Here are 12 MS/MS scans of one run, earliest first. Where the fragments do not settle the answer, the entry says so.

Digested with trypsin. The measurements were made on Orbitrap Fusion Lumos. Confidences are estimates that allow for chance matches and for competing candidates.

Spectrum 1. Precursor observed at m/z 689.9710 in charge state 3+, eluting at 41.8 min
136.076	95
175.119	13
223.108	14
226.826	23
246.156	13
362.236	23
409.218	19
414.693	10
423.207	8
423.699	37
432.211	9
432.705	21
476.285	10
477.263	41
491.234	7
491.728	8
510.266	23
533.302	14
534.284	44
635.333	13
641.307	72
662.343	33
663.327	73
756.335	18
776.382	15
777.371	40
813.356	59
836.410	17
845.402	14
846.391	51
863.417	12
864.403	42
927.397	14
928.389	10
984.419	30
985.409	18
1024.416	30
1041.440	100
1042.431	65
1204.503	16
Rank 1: [TMTpro]-GN[Deamidated]GENSYGGNGDMTYAR
Match confidence: 0.98
Precursor mass error: -0.6 ppm
Measured neutral mass: 2066.891 Da
Fragment assignments:
136.076	95	imm(Y)
175.119	13	y1
223.108	14	?
226.826	23	?
246.156	13	y2
362.236	23	b1
409.218	19	y3
414.693	10	?
423.207	8	?
423.699	37	?
432.211	9	?
432.705	21	?
476.285	10	?
477.263	41	b2
491.234	7	?
491.728	8	?
510.266	23	y4
533.302	14	?
534.284	44	b3
635.333	13	a4
641.307	72	y5
662.343	33	?
663.327	73	b4
756.335	18	y6
776.382	15	?
777.371	40	b5
813.356	59	y7
836.410	17	a6
845.402	14	?
846.391	51	b6-H2O
863.417	12	?
864.403	42	b6
927.397	14	y8
928.389	10	?
984.419	30	y9
985.409	18	?
1024.416	30	y10-NH3
1041.440	100	y10
1042.431	65	?
1204.503	16	y11

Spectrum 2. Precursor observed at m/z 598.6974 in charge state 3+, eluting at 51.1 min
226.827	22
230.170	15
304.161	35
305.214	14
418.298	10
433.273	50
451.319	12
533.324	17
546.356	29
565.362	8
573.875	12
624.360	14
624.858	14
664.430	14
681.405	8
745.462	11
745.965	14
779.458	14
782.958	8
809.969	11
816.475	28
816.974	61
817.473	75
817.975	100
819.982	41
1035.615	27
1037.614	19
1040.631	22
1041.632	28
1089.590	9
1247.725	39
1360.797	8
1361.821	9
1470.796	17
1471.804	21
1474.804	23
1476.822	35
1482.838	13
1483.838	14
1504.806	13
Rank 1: [TMTpro]-QIPAK[TMTpro]TLEER via the M+1 peak
Match confidence: 0.55
Other possibilities: none of these (0.45)
Measured neutral mass: 1793.070 Da (M+1 peak)
Fragment assignments:
226.827	22	?
230.170	15	?
304.161	35	y2
305.214	14	whole tag
418.298	10	?
433.273	50	b1
451.319	12	?
533.324	17	?
546.356	29	b2
565.362	8	b5-NH3²⁺
573.875	12	b5²⁺
624.360	14	y8²⁺
624.858	14	y8²⁺ isotope
664.430	14	?
681.405	8	?
745.462	11	b8²⁺
745.965	14	b8²⁺ isotope
779.458	14	?
782.958	8	?
809.969	11	?
816.475	28	?
816.974	61	?
817.473	75	?
817.975	100	?
819.982	41	?
1035.615	27	?
1037.614	19	?
1040.631	22	?
1041.632	28	?
1089.590	9	?
1247.725	39	y8
1360.797	8	y9
1361.821	9	?
1470.796	17	?
1471.804	21	?
1474.804	23	?
1476.822	35	?
1482.838	13	?
1483.838	14	?
1504.806	13	?

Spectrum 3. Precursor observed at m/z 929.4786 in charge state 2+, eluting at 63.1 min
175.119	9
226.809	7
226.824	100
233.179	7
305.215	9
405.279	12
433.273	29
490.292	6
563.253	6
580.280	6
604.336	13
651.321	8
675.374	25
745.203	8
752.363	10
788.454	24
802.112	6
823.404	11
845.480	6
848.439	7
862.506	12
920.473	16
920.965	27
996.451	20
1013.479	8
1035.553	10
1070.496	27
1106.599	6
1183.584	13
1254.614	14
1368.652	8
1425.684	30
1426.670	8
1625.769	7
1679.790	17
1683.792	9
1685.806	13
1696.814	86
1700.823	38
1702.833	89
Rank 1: [TMTpro]-QGNALGW[Trp->Kynurenin]ATAGGSGFR
Match confidence: 0.90
Precursor mass error: -1.5 ppm
Measured neutral mass: 1856.943 Da
Fragment assignments:
175.119	9	y1
226.809	7	?
226.824	100	?
233.179	7	?
305.215	9	whole tag
405.279	12	a1
433.273	29	b1
490.292	6	b2
563.253	6	y6-NH3
580.280	6	y6
604.336	13	b3
651.321	8	y7
675.374	25	b4
745.203	8	?
752.363	10	y8
788.454	24	b5
802.112	6	?
823.404	11	y9
845.480	6	b6
848.439	7	?
862.506	12	?
920.473	16	precursor-H2O²⁺
920.965	27	precursor-NH3²⁺
996.451	20	y10-NH3
1013.479	8	y10
1035.553	10	b7
1070.496	27	y11
1106.599	6	b8
1183.584	13	y12
1254.614	14	y13
1368.652	8	y14
1425.684	30	y15
1426.670	8	?
1625.769	7	?
1679.790	17	?
1683.792	9	?
1685.806	13	?
1696.814	86	?
1700.823	38	?
1702.833	89	?

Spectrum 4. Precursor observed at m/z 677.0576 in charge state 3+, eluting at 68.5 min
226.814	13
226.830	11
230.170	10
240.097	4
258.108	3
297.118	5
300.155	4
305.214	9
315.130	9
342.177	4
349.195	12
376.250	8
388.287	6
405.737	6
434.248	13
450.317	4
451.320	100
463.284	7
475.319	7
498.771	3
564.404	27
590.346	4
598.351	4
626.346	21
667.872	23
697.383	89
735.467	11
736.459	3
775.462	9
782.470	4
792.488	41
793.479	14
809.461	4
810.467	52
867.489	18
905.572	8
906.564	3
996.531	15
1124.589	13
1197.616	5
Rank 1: [TMTpro]-ASYAIGQ[Deamidated]QIGGNLK[TMTpro]
Match confidence: 0.99
Precursor mass error: +0.4 ppm
Protein's organism: Bdellovibrio bacteriovorus
Measured neutral mass: 2028.151 Da
Fragment assignments:
226.814	13	?
226.830	11	?
230.170	10	?
240.097	4	?
258.108	3	Q[Deamidated]Q internal
297.118	5	?
300.155	4	IGQ[Deamidated] internal
305.214	9	whole tag
315.130	9	GQ[Deamidated]Q internal
342.177	4	IGGN internal
349.195	12	?
376.250	8	b1
388.287	6	?
405.737	6	?
434.248	13	?
450.317	4	?
451.320	100	y1
463.284	7	b2
475.319	7	?
498.771	3	?
564.404	27	y2
590.346	4	?
598.351	4	a3
626.346	21	b3
667.872	23	?
697.383	89	b4
735.467	11	y4
736.459	3	?
775.462	9	y5-NH3
782.470	4	a5
792.488	41	y5
793.479	14	?
809.461	4	?
810.467	52	b5
867.489	18	b6
905.572	8	y6
906.564	3	?
996.531	15	b7
1124.589	13	b8
1197.616	5	?

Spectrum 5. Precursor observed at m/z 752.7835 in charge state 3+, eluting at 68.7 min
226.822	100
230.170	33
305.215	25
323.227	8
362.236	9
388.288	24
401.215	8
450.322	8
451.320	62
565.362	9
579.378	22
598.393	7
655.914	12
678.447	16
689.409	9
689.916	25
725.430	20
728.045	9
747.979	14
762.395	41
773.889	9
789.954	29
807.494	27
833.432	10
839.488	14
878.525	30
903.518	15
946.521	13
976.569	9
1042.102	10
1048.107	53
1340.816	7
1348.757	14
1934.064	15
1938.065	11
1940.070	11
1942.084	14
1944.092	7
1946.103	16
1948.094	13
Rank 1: [TMTpro]-GS[Formyl]GIDALK[TMTpro]AEVQK[TMTpro]
Match confidence: 0.85
Other possibilities: none of these (0.15)
Precursor mass error: -0.9 ppm
Protein's organism: Bdellovibrio bacteriovorus
Measured neutral mass: 2255.329 Da
Fragment assignments:
226.822	100	?
230.170	33	?
305.215	25	whole tag
323.227	8	?
362.236	9	b1
388.288	24	?
401.215	8	?
450.322	8	?
451.320	62	y1
565.362	9	?
579.378	22	y2
598.393	7	?
655.914	12	y6²⁺
678.447	16	y3
689.409	9	?
689.916	25	b8²⁺
725.430	20	b9²⁺
728.045	9	?
747.979	14	y8²⁺
762.395	41	b5
773.889	9	?
789.954	29	b10²⁺
807.494	27	y4
833.432	10	b6
839.488	14	b11²⁺
878.525	30	y5
903.518	15	b12²⁺
946.521	13	b7
976.569	9	?
1042.102	10	?
1048.107	53	?
1340.816	7	?
1348.757	14	?
1934.064	15	?
1938.065	11	?
1940.070	11	?
1942.084	14	?
1944.092	7	?
1946.103	16	?
1948.094	13	?

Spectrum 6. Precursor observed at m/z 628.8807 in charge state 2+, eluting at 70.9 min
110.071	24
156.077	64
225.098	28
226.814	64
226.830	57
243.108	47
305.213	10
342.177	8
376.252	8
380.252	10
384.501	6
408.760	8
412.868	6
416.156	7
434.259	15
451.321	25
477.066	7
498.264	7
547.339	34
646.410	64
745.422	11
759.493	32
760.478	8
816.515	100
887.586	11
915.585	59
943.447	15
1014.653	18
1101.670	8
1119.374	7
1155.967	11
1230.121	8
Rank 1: [TMTpro]-ELVLGVVSH
Match confidence: 0.99
Precursor mass error: +0.6 ppm
Measured neutral mass: 1255.747 Da
Specificity: one end was not made by the enzyme
Fragment assignments:
110.071	24	imm(H)
156.077	64	y1
225.098	28	y2-H2O
226.814	64	?
226.830	57	?
243.108	47	y2
305.213	10	whole tag
342.177	8	y3
376.252	8	?
380.252	10	?
384.501	6	?
408.760	8	?
412.868	6	?
416.156	7	?
434.259	15	b1
451.321	25	?
477.066	7	?
498.264	7	y5
547.339	34	b2
646.410	64	b3
745.422	11	?
759.493	32	b4
760.478	8	?
816.515	100	b5
887.586	11	a6
915.585	59	b6
943.447	15	?
1014.653	18	b7
1101.670	8	b8
1119.374	7	?
1155.967	11	?
1230.121	8	?

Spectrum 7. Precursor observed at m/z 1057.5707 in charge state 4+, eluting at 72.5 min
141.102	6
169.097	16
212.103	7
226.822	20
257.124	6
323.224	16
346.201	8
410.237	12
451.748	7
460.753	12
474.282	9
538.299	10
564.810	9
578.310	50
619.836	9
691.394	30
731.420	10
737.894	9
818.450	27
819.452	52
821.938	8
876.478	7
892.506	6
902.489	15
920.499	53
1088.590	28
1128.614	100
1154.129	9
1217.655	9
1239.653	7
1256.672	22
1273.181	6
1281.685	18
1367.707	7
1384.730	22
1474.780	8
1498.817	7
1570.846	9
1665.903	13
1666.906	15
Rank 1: [TMTpro]-LQGEAMPSLLQSPFFSALLMFNAVAMGLRIVQRMR
Match confidence: 0.25
Other possibilities: [TMTpro]-DTATFN[Deamidated]LPFISLGQVGEGK[TMTpro]LM[Oxidation]VIGNPHYNSILR (0.15); none of these (0.60)
Measured neutral mass: 4226.254 Da
Fragment assignments, taking the likeliest candidate:
141.102	6	?
169.097	16	?
212.103	7	?
226.822	20	?
257.124	6	?
323.224	16	?
346.201	8	?
410.237	12	?
451.748	7	?
460.753	12	?
474.282	9	?
538.299	10	?
564.810	9	?
578.310	50	?
619.836	9	?
691.394	30	?
731.420	10	?
737.894	9	?
818.450	27	?
819.452	52	?
821.938	8	?
876.478	7	?
892.506	6	?
902.489	15	?
920.499	53	?
1088.590	28	?
1128.614	100	?
1154.129	9	?
1217.655	9	?
1239.653	7	?
1256.672	22	?
1273.181	6	?
1281.685	18	?
1367.707	7	?
1384.730	22	?
1474.780	8	?
1498.817	7	y26²⁺
1570.846	9	?
1665.903	13	?
1666.906	15	?

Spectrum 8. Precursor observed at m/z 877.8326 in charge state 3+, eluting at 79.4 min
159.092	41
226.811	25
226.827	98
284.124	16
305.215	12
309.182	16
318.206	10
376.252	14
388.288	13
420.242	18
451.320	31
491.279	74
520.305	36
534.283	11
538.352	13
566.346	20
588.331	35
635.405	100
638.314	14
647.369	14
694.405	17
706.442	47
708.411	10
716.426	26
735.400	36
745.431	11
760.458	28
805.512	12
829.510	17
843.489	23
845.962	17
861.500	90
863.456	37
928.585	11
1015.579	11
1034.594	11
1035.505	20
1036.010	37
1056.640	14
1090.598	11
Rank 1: [TMTpro]-N[Deamidated]NLLTPGPDTGISLQVAPSK[TMTpro]
Match confidence: 0.95
Precursor mass error: -0.6 ppm
Protein's organism: Bdellovibrio bacteriovorus
Measured neutral mass: 2630.476 Da
Fragment assignments:
159.092	41	?
226.811	25	?
226.827	98	?
284.124	16	?
305.215	12	whole tag
309.182	16	?
318.206	10	y3²⁺
376.252	14	?
388.288	13	?
420.242	18	b1
451.320	31	y1
491.279	74	?
520.305	36	?
534.283	11	b2
538.352	13	y2
566.346	20	?
588.331	35	?
635.405	100	y3
638.314	14	?
647.369	14	b3
694.405	17	y11-NH3²⁺
706.442	47	y4
708.411	10	?
716.426	26	?
735.400	36	?
745.431	11	?
760.458	28	b4
805.512	12	y5
829.510	17	?
843.489	23	b5-H2O
845.962	17	?
861.500	90	b5
863.456	37	?
928.585	11	?
1015.579	11	b7
1034.594	11	?
1035.505	20	?
1036.010	37	?
1056.640	14	?
1090.598	11	?

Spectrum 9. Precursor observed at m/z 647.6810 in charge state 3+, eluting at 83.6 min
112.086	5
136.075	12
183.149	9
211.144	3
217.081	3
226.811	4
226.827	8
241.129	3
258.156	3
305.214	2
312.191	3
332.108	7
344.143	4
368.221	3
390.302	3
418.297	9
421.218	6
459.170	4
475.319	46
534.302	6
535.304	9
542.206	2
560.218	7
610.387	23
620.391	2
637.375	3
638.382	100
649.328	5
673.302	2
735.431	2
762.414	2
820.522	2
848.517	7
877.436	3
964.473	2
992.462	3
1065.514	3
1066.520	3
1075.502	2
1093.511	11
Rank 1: [TMTpro]-LGYPITDDLDIYT[Dehydrated]R
Match confidence: 0.90
Precursor mass error: -0.2 ppm
Measured neutral mass: 1940.021 Da
Fragment assignments:
112.086	5	imm(R-NH3)
136.075	12	imm(Y)
183.149	9	PI-CO internal
211.144	3	PI internal
217.081	3	TD internal
226.811	4	?
226.827	8	?
241.129	3	y2-NH3
258.156	3	y2
305.214	2	whole tag
312.191	3	PIT internal
332.108	7	TDD internal
344.143	4	DDL internal
368.221	3	?
390.302	3	a1
418.297	9	b1
421.218	6	y3
459.170	4	DDLD internal
475.319	46	b2
534.302	6	y4
535.304	9	?
542.206	2	?
560.218	7	?
610.387	23	a3
620.391	2	?
637.375	3	?
638.382	100	b3
649.328	5	y5
673.302	2	?
735.431	2	b4
762.414	2	y6
820.522	2	a5
848.517	7	b5
877.436	3	y7
964.473	2	?
992.462	3	y8
1065.514	3	?
1066.520	3	?
1075.502	2	y9-H2O
1093.511	11	y9

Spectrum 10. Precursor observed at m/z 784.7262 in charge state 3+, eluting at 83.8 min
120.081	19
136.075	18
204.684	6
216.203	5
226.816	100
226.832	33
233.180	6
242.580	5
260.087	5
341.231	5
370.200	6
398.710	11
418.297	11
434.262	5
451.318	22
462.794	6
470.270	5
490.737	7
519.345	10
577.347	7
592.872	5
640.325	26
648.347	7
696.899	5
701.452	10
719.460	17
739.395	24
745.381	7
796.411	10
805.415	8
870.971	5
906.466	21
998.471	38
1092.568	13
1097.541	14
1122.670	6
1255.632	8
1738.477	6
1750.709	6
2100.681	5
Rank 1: [TMTpro]-DYGVGSDVYSVTSFTE[Dehydrated]LAR
Match confidence: 0.35
Other possibilities: [TMTpro]-DYGVGSDVYSVTSFT[Dehydrated]ELAR (0.10); [TMTpro]-DYGVGSDVYSVTS[Dehydrated]FTELAR (0.05); none of these (0.50)
Too few site-determining ions to place the modification firmly.
Measured neutral mass: 2351.157 Da
Fragment assignments, taking the likeliest candidate:
120.081	19	imm(F)
136.075	18	imm(Y)
204.684	6	?
216.203	5	?
226.816	100	?
226.832	33	?
233.180	6	?
242.580	5	?
260.087	5	GSD internal
341.231	5	y3-H2O
370.200	6	?
398.710	11	?
418.297	11	?
434.262	5	?
451.318	22	?
462.794	6	?
470.270	5	y4
490.737	7	?
519.345	10	?
577.347	7	?
592.872	5	?
640.325	26	b3
648.347	7	?
696.899	5	?
701.452	10	?
719.460	17	?
739.395	24	b4
745.381	7	?
796.411	10	b5
805.415	8	y7
870.971	5	?
906.466	21	y8
998.471	38	b7
1092.568	13	y10
1097.541	14	b8
1122.670	6	?
1255.632	8	y11
1738.477	6	?
1750.709	6	?
2100.681	5	?

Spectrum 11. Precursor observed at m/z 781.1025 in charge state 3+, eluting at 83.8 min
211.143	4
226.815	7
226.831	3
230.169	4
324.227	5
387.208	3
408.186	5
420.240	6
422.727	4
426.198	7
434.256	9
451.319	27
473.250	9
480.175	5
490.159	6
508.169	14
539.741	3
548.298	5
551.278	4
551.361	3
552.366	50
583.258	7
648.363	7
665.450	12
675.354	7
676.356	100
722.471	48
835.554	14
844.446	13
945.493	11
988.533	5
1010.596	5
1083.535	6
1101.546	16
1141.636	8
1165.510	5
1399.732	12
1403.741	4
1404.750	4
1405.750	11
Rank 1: [TMTpro]-EGGQPATC[Trioxidation]SPLLLGITK[TMTpro]
Match confidence: 0.85
Other possibilities: none of these (0.15)
Precursor mass error: +0.0 ppm
Protein's organism: Bdellovibrio bacteriovorus
Measured neutral mass: 2340.286 Da
Fragment assignments:
211.143	4	PL internal
226.815	7	?
226.831	3	?
230.169	4	?
324.227	5	y3-H2O²⁺
387.208	3	?
408.186	5	?
420.240	6	?
422.727	4	?
426.198	7	?
434.256	9	b1
451.319	27	y1
473.250	9	?
480.175	5	?
490.159	6	?
508.169	14	PATC[Trioxidation]S internal
539.741	3	?
548.298	5	b3
551.278	4	?
551.361	3	?
552.366	50	y2
583.258	7	?
648.363	7	a4
665.450	12	y3
675.354	7	?
676.356	100	b4
722.471	48	y4
835.554	14	y5
844.446	13	b6
945.493	11	b7
988.533	5	?
1010.596	5	?
1083.535	6	?
1101.546	16	?
1141.636	8	?
1165.510	5	b9-H2O
1399.732	12	?
1403.741	4	?
1404.750	4	?
1405.750	11	?

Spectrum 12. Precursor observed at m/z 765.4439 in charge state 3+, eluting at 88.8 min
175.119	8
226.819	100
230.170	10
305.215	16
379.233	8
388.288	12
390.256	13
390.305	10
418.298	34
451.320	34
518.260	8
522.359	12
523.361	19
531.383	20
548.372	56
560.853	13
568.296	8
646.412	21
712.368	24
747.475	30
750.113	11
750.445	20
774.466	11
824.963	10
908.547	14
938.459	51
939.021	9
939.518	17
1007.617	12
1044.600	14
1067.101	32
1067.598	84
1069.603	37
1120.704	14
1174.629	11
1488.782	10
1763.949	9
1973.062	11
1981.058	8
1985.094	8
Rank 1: [TMTpro]-LIDQAT[Formyl]AEIVETAK[TMTpro]R
Match confidence: 0.85
Other possibilities: none of these (0.15)
Precursor mass error: -1.7 ppm
Measured neutral mass: 2293.310 Da
Fragment assignments:
175.119	8	y1
226.819	100	?
230.170	10	?
305.215	16	whole tag
379.233	8	?
388.288	12	?
390.256	13	y4²⁺
390.305	10	a1
418.298	34	b1
451.320	34	?
518.260	8	?
522.359	12	?
523.361	19	?
531.383	20	b2
548.372	56	?
560.853	13	y7²⁺
568.296	8	?
646.412	21	b3
712.368	24	?
747.475	30	?
750.113	11	?
750.445	20	?
774.466	11	b4
824.963	10	y12²⁺
908.547	14	y5
938.459	51	?
939.021	9	y14²⁺
939.518	17	y14²⁺ isotope
1007.617	12	y6
1044.600	14	?
1067.101	32	?
1067.598	84	?
1069.603	37	?
1120.704	14	y7
1174.629	11	b8
1488.782	10	?
1763.949	9	y13
1973.062	11	?
1981.058	8	?
1985.094	8	?